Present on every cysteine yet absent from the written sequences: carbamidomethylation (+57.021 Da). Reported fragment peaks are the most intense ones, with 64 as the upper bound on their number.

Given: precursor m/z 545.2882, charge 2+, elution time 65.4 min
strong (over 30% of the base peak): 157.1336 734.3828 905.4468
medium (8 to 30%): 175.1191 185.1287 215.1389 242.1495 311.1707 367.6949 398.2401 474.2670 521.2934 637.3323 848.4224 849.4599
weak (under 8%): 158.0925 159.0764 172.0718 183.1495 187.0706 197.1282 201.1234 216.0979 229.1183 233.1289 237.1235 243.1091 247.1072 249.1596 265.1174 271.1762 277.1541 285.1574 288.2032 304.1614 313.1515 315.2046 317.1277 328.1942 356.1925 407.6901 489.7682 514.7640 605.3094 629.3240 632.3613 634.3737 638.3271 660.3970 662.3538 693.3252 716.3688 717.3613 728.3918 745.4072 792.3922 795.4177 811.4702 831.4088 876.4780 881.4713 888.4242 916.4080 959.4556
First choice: AIGNPYGLER
Estimated probability: 0.99
Formula: C48H76N14O15; Intensity explained: 67%; Bonds covered: 7 of 9; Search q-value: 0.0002; From protein: Periplasmic serine protease (htrA, O67436); Organism: Aquifex aeolicus; Stretches of unproven order: A1-I2, G7-L8
Peak identities:
m/z 905.4468: y8
m/z 734.3828: y6
m/z 157.1336: a2
m/z 367.6949: y6++
m/z 185.1287: b2
m/z 474.2670: y4
m/z 175.1191: y1
m/z 637.3323: y5
m/z 848.4224: y7
m/z 242.1495: b3
m/z 717.3613: y6-NH3
m/z 356.1925: b4
m/z 172.0718: int(GN)
m/z 285.1574: int(IGN)
m/z 304.1614: y2
m/z 716.3688: y6-H2O
m/z 158.0925: y1-NH3
m/z 888.4242: y8-NH3

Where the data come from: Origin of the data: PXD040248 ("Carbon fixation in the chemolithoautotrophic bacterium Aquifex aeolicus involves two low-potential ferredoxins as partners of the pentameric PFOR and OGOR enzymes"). Species: Aquifex aeolicus. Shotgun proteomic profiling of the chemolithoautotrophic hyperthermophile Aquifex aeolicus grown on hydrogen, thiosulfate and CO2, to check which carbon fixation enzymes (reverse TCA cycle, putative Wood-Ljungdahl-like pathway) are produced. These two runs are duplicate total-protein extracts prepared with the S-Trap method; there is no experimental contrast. Recorded for this sample: strain: VF5; material: cells; medium: SME mineral medium with thiosulfate under H2/CO2; time: late exponential phase; extract: total protein extract (5% SDS), S-Trap digestion. The protease here was trypsin. MS/MS on Q Exactive, fragmentation by HCD.